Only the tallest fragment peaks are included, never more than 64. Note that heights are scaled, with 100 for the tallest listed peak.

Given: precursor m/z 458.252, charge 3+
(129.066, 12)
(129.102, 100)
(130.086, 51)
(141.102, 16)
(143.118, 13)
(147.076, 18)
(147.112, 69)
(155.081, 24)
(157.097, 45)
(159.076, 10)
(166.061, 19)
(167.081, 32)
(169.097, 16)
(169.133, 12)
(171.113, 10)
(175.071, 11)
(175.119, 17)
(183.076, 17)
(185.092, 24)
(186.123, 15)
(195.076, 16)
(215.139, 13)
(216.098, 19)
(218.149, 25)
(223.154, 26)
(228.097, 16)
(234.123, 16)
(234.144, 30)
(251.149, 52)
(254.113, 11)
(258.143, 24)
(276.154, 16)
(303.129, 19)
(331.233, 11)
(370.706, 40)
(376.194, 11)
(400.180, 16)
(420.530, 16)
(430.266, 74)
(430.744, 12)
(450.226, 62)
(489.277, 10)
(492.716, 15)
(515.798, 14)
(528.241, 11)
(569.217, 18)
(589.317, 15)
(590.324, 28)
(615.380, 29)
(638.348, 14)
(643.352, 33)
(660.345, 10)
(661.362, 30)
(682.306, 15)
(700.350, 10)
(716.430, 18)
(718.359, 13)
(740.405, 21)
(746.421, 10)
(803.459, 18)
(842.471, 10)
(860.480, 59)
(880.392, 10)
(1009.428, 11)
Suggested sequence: PSSAGLGSTGKPVSK
Conf.: very strong
Modified residues: none
Elemental formula: C58H101N17O21
Monoisotopic mass: 1371.7358 Da
Intensity explained: 47%
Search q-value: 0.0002
From protein: Ig-like domain-containing protein (MARPO_0023s0068, A0A2R6XCJ3)
Protein positions: 224-238
Taxon: Marchantia polymorpha
Assigned peaks: 129.102 is y1-18, 130.086 is y1-17, 147.112 is y1, 157.097 is a2, 167.081 is b2-18, 185.092 is b2, 216.098 is SAG internal, 234.144 is y2, 254.113 is b3-18, 258.143 is LGS internal, 303.129 is SSAG internal, 400.180 is b5, 430.266 is y4, 430.744 is y9(2+), 515.798 is y11(2+), 615.380 is y6, 638.348 is y14(2+), 716.430 is y7, 803.459 is y8, 842.471 is y9-18, 860.480 is y9

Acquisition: Sample organism: Marchantia polymorpha. The digest was prepared with trypsin. Instrument = Orbitrap Exploris 480; fragmentation = HCD.